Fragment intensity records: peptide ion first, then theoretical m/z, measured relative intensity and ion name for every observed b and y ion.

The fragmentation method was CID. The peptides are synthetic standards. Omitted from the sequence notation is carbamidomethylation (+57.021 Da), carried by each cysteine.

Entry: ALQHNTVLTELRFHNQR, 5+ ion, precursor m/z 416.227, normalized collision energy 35
152.092 1 y2(2+)
175.119 2 y1
185.128 22 b2
185.431 22 y4(3+)
209.114 1 y3(2+)
225.627 1 b4(2+)
234.454 1 y5(3+)
282.648 1 b5(2+)
286.488 2 y6(3+)
303.178 3 y2
313.187 1 b3
324.182 32 y7(3+)
333.172 6 b6(2+)
351.178 2 y5(2+)
367.197 1 y8(3+)
382.706 9 b7(2+)
400.879 16 y9(3+)
417.220 1 y3
429.228 1 y6(2+)
438.574 100 y10(3+)
450.246 1 b4
459.593 1 b12(3+)
471.597 12 y11(3+)
485.770 4 y7(2+)
505.279 4 y12(3+)
508.616 2 b13(3+)
543.294 4 y13(3+)
550.291 11 y8(2+)
554.279 2 y4
554.293 2 b10(2+)
554.302 2 b14(3+)
564.289 1 b5
592.316 1 b15(3+)
600.815 27 y9(2+)
631.666 1 y15(3+)
657.357 13 y10(2+)
665.337 3 b6
669.361 1 y16(3+)
701.348 1 y5
706.891 1 y11(2+)
757.415 1 y12(2+)
762.420 1 b13(2+)
764.405 1 b7
814.437 1 y13(2+)
830.950 1 b14(2+)
877.489 1 b8
978.537 1 b9

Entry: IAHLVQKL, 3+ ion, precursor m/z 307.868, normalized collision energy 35
132.102 1 y1
161.597 1 b3(2+)
185.128 1 b2
194.631 1 y3(2+)
218.139 1 b4(2+)
244.166 1 y4(2+)
260.197 1 y2
267.674 2 b5(2+)
300.708 2 y5(2+)
322.187 3 b3
369.237 3 y6(2+)
388.255 4 y3
395.750 3 b7(2+)
404.756 100 y7(2+)
435.271 1 b4
487.324 2 y4
534.340 1 b5
600.408 1 y5
662.398 1 b6

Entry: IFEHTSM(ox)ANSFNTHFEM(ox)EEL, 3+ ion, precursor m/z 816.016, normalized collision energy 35
261.145 2 y2
261.160 2 b2
358.174 1 b6(2+)
390.187 2 y3
390.202 2 b3
431.692 1 b7(2+)
467.210 1 b8(2+)
524.232 5 b9(2+)
527.261 1 b4
537.222 6 y4
567.748 7 b10(2+)
583.245 1 y9(2+)
628.309 1 b5
641.282 9 b11(2+)
656.779 1 y10(2+)
666.265 1 y5
698.304 6 b12(2+)
700.295 2 y11(2+)
715.341 2 b6
748.827 5 b13(2+)
757.317 21 y12(2+)
792.835 2 y13(2+)
862.376 1 b7
866.353 1 y14(2+)
933.413 3 b8
950.392 2 y7
955.412 100 b16(2+)
1047.456 4 b9
1051.440 2 y8
1134.488 1 b10
1165.483 5 y9
1166.978 2 y19(2+)
1281.557 1 b11
1312.551 1 y10
1395.600 1 b12
1399.583 1 y11
1496.647 1 b13
1513.626 1 y12
1780.775 1 b15

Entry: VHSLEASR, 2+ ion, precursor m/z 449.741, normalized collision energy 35
175.119 21 y1
219.129 1 b4(2+)
231.619 1 y4(2+)
237.135 55 b2
262.151 4 y2
288.161 3 y5(2+)
319.169 3 b6(2+)
324.167 5 b3
331.677 14 y6(2+)
333.188 5 y3
400.206 74 y7(2+)
462.231 6 y4
566.293 8 b5
575.315 14 y5
637.330 2 b6
662.347 100 y6
724.362 15 b7
799.406 5 y7

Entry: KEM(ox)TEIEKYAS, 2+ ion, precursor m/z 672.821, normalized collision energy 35
258.145 3 b2
299.148 1 y5(2+)
318.139 1 b5(2+)
340.150 3 y3
355.690 1 y6(2+)
405.180 2 b3
420.211 1 y7(2+)
439.202 1 b7(2+)
468.245 9 y4
503.250 4 b8(2+)
506.228 1 b4
544.252 4 y9(2+)
584.781 46 b9(2+)
597.288 12 y5
620.300 100 b10(2+)
635.271 10 b5
710.372 4 y6
748.355 17 b6
839.415 1 y7
877.397 28 b7
940.462 3 y8
1005.492 31 b8
1087.498 3 y9
1168.555 1 b9
1216.540 6 y10
1239.593 1 b10

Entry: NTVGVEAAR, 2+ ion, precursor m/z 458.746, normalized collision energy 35
175.119 3 y1
216.098 29 b2
223.622 1 y4(2+)
246.156 3 y2
273.156 1 y5(2+)
301.666 1 y6(2+)
315.166 23 b3
317.193 5 y3
372.188 4 b4
401.725 4 y8(2+)
446.236 17 y4
471.256 6 b5
545.304 8 y5
600.299 2 b6
602.326 100 y6
671.336 1 b7
701.394 53 y7
742.373 1 b8
802.442 1 y8

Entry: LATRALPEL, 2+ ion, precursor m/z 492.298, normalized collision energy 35
185.128 1 b2
261.145 1 y2
286.176 1 b3
313.703 1 b6(2+)
358.197 86 y3
362.229 6 b7(2+)
400.237 1 y7(2+)
426.751 19 b8(2+)
442.277 1 b4
471.281 2 y4
513.314 2 b5
542.318 1 y5
626.398 100 b6
698.420 1 y6
723.451 1 b7
799.467 5 y7
852.494 10 b8
870.504 1 y8

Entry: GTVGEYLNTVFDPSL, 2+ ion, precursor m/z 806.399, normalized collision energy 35
258.145 1 b3
315.166 2 b4
316.187 70 y3
431.214 67 y4
444.209 16 b5
578.282 84 y5
607.272 14 b6
677.350 61 y6
720.356 35 b7
778.398 95 y7
834.399 21 b8
892.441 58 y8
935.447 41 b9
1005.525 28 y9
1034.515 88 b10
1168.589 50 y10
1181.584 100 b11
1296.611 85 b12
1297.631 48 y11
1354.652 13 y12
1393.663 1 b13
1453.721 1 y13
1480.695 2 b14

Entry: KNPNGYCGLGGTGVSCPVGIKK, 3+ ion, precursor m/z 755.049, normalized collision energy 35
223.160 1 y4(2+)
243.145 2 b2
256.135 1 b5(2+)
275.208 2 y2
321.221 1 y6(2+)
340.198 1 b3
388.292 1 y3
401.236 1 y7(2+)
417.682 1 b7(2+)
445.313 7 y4
446.193 1 b8(2+)
454.241 1 b4
494.286 2 y9(2+)
502.735 1 b9(2+)
511.262 1 b5
522.797 5 y10(2+)
531.245 1 b10(2+)
544.382 1 y5
559.756 1 b11(2+)
573.321 2 y11(2+)
601.832 5 y12(2+)
610.280 1 b12(2+)
630.342 9 y13(2+)
638.791 1 b13(2+)
641.434 11 y6
674.326 12 b6
686.884 1 y14(2+)
688.325 2 b14(2+)
715.395 3 y15(2+)
731.841 1 b15(2+)
795.411 6 y16(2+)
801.465 5 y7
811.856 1 b16(2+)
834.356 1 b7
860.383 1 b17(2+)
876.942 2 y17(2+)
888.497 22 y8
891.378 3 b8
905.453 10 y18(2+)
909.917 1 b18(2+)
938.427 1 b19(2+)
962.474 5 y19(2+)
987.566 6 y9
994.969 2 b20(2+)
1004.462 5 b9
1011.001 100 y20(2+)
1044.587 9 y10
1059.017 6 b21(2+)
1061.483 3 b10
1068.022 37 y21(2+)
1118.505 2 b11
1145.635 2 y11
1202.656 2 y12
1219.552 1 b12
1259.678 4 y13
1276.574 1 b13
1372.762 1 y14
1375.642 1 b14
1429.783 1 y15
1462.674 1 b15
1589.814 1 y16
1622.705 1 b16
1752.877 1 y17
1809.899 1 y18
1875.848 1 b19
1923.942 1 y19

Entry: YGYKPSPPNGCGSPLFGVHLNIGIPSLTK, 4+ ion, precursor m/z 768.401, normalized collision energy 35
221.092 1 b2
248.160 1 y2
273.168 1 y5(2+)
305.155 1 b5(2+)
329.710 1 y6(2+)
348.671 1 b6(2+)
358.221 1 y7(2+)
361.245 1 y3
384.155 2 b3
397.198 2 b7(2+)
398.240 1 y11(3+)
431.263 1 y12(3+)
445.724 2 b8(2+)
448.277 1 y4
450.270 1 y13(3+)
499.293 1 y14(3+)
502.745 2 b9(2+)
512.250 2 b4
528.327 1 y10(2+)
531.256 4 b10(2+)
545.329 5 y5
569.338 24 y16(3+)
596.856 3 y11(2+)
598.349 2 y17(3+)
609.303 1 b5
611.271 6 b11(2+)
617.356 1 y18(3+)
639.782 3 b12(2+)
646.390 1 y12(2+)
658.413 2 y6
670.700 11 y19(3+)
672.653 1 b19(3+)
674.901 14 y13(2+)
689.707 2 y20(3+)
696.335 8 b6
710.347 4 b20(3+)
715.435 5 y7
727.721 1 y21(3+)
748.435 9 y14(2+)
760.072 25 y22(3+)
788.367 1 b15(2+)
792.423 14 y23(3+)
793.388 8 b7
804.977 4 y15(2+)
805.063 4 b23(3+)
821.434 1 y24(3+)
828.519 1 y8
842.758 1 b24(3+)
853.504 100 y16(2+)
853.784 100 y25(3+)
861.901 1 b16(2+)
890.412 1 b17(2+)
890.441 1 b8
897.020 10 y17(2+)
904.120 1 b26(3+)
925.530 32 y18(2+)
939.946 1 b18(2+)
941.814 1 b27(3+)
942.562 2 y9
969.844 4 y28(3+)
975.497 1 b28(3+)
1004.484 5 b9
1005.546 10 y19(2+)
1008.475 1 b19(2+)
1055.646 1 y10
1061.505 2 b10
1065.017 1 b20(2+)
1122.039 1 b21(2+)
1178.581 1 b22(2+)
1192.705 1 y11
1207.092 1 b23(2+)
1221.536 1 b11
1231.647 1 y24(2+)
1263.634 1 b24(2+)
1278.557 1 b12
1291.773 1 y12
1344.221 1 y26(2+)
1348.795 2 y13
1355.676 1 b26(2+)
1365.589 2 b13
1425.752 1 y27(2+)
1462.642 1 b14
1462.742 1 b28(2+)
1575.726 1 b15

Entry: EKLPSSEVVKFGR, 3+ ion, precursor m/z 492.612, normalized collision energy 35
175.119 1 y1
186.118 1 b3(2+)
190.108 1 y3(2+)
232.140 1 y2
254.156 1 y4(2+)
258.145 2 b2
303.690 2 y5(2+)
353.224 23 y6(2+)
371.229 10 b3
379.209 4 y3
435.732 1 b8(2+)
461.261 2 y8(2+)
468.282 1 b4
485.266 1 b9(2+)
504.777 4 y9(2+)
507.304 2 y4
553.304 100 y10(2+)
555.314 1 b5
606.372 2 y5
609.846 53 y11(2+)
622.848 1 b11(2+)
642.346 1 b6
673.893 1 y12(2+)
705.441 1 y6
771.388 1 b7
870.457 1 b8
969.525 1 b9
1008.547 1 y9